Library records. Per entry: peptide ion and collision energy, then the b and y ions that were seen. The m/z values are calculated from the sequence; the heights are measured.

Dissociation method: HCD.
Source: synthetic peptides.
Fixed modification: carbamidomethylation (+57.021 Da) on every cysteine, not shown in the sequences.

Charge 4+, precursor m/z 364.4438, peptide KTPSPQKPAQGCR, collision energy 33
175.1190  52 y1
230.1499  14 b2
327.2027  13 b3
335.1496  7 y2
344.6634  14 y6^2
347.8468  16 y9^3
392.1711  67 y3
408.7109  13 y7^2
409.2084  8 y11^3
414.2347  12 b4
520.2296  12 y4
521.2665  12 y9^2
591.2668  10 y5
688.3195  100 y6
816.4145  16 y7

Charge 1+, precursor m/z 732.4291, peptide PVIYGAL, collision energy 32
132.1019  4 y1
197.1284  100 b2
203.1390  9 y2
260.1605  6 y3
310.2125  67 b3
423.2238  12 y4
473.2758  12 b4
530.2973  9 b5
536.3079  5 y5
601.3344  14 b6

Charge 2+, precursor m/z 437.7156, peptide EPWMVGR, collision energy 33
175.1190  19 y1
227.1026  2 b2
232.1404  81 y2
324.6679  1 y5^2
331.2088  80 y3
373.1943  10 y6^2
462.2493  100 y4
648.3286  87 y5
745.3814  2 y6

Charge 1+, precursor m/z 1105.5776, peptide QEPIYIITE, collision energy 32
249.1081  27 y2
258.1085  80 b2
355.1612  47 b3
362.1922  13 y3
468.2453  47 b4
631.3086  95 b5
744.3926  100 b6
848.4764  20 y7
857.4767  18 b7